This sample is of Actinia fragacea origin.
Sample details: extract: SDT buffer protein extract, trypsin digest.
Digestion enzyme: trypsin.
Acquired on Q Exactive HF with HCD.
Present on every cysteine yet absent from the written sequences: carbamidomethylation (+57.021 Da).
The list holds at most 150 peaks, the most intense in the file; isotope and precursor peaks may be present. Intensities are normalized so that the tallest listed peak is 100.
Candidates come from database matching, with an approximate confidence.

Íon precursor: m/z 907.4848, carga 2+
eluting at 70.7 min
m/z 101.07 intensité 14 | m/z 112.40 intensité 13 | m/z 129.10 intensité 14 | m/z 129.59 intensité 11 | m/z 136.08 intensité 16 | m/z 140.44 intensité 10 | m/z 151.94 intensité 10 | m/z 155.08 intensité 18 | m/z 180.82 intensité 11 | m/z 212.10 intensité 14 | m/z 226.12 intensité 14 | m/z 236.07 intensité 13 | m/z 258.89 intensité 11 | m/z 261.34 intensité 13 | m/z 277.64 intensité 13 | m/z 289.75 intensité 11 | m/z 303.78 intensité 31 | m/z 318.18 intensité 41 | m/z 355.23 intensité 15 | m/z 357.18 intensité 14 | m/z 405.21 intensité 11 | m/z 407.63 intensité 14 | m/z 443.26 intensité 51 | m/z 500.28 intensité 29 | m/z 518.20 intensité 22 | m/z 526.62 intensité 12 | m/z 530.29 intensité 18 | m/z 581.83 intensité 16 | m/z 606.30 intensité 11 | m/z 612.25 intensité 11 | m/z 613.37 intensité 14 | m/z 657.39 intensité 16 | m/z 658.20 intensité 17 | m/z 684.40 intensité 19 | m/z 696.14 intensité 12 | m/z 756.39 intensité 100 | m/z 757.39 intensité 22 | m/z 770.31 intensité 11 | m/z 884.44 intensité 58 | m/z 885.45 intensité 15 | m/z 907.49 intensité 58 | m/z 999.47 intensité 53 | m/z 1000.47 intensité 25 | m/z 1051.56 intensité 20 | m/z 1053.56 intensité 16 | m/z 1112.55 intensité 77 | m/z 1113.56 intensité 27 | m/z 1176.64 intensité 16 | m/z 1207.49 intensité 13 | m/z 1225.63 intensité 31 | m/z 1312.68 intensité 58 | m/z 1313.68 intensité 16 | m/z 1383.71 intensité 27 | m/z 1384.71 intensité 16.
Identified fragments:
mz,ion
443.26,y4
530.29,y5 +S
756.39,y7 +PE
884.44,y9 +GA
999.47,y10 +D
1112.55,y11 +I
1225.63,y12 +I
1312.68,y13 +S
1383.71,y14 +A
318.18,b3 +FGL
129.10,y1-H2O
684.40,b7-H2O
907.49,precursor++
226.12,internal-PQ
355.23,internal-GLLA
357.18,internal-IDGA
101.07,Q immonium
757.39,y7 M+1
885.45,y9 M+1
1000.47,y10 M+1
1113.56,y11 M+1
1313.68,y13 M+1
1384.71,y14 M+1
Candidate: FGLLASIIDGAPESPQAK
How sure: firm, 99%
Other possibilities: nothing close
Formula: C82H132N20O26 | Mass error: -3.9 ppm | Matched intensity: 63% | Cleavages seen: 10 of 17 | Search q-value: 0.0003 | Observed mass: 1812.955 Da | Specificity: one end was not made by the enzyme | Residues the ladder does not order: F1-L3, G10-A11, P12-E13, P15-K18